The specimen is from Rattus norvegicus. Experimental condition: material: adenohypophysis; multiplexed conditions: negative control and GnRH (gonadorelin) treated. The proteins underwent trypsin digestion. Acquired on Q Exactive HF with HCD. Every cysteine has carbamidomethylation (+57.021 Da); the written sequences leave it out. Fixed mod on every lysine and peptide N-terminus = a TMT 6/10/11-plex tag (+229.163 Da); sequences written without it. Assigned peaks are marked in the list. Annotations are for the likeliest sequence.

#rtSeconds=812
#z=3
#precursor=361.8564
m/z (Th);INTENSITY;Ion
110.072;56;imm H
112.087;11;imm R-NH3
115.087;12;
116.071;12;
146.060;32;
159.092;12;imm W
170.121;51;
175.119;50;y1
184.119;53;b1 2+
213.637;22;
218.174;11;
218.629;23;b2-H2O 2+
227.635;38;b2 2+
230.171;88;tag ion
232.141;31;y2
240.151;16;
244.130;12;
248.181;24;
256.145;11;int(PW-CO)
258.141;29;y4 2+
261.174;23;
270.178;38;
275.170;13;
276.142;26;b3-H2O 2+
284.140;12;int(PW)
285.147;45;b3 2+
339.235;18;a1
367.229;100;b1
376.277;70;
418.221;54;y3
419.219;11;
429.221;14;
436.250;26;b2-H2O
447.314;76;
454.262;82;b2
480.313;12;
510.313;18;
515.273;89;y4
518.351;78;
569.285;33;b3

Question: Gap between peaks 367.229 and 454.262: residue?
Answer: The distance between the peaks is 87.033, which fits the residue mass of serine (S), 87.032.

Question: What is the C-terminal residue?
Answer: Residue: arginine (R).

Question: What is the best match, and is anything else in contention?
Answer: HSDPWGR (confidence 0.99)

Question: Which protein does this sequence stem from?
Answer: PHD finger protein 3 (Phf3, D3ZKI5), residues 1878 to 1884.

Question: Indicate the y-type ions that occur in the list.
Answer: y1, y2, y3 and y4.

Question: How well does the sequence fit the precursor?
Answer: Compared with the calculated m/z (361.8560), the error amounts to +1.2 ppm.